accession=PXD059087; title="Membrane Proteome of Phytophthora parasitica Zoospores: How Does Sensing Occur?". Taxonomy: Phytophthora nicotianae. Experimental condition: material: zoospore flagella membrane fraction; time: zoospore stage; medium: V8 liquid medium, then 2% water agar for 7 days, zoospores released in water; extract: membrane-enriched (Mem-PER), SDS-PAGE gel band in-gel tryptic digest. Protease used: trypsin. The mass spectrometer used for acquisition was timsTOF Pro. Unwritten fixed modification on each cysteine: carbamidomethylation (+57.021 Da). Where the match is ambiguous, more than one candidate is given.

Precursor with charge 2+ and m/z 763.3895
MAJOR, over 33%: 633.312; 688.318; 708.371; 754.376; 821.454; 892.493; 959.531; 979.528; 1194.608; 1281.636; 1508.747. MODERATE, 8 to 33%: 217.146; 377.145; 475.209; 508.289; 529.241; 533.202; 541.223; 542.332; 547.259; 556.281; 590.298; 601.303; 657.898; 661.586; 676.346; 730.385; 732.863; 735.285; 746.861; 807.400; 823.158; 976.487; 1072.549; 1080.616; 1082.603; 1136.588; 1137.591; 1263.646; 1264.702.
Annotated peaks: 508.289 (y4) | 708.371 (y6) | 821.454 (y7) | 892.493 (y8) | 979.528 (y9) | 1194.608 (y11) | 1281.636 (y12) | 547.259 (b5) | 1263.646 (y12-18) | 529.241 (b5-18) | 754.376 (precursor-18^2)
Candidate: MISNTSAIAEVFSR 99%
Calculated monoisotopic mass: 1524.7606 Da; Matched intensity: 54%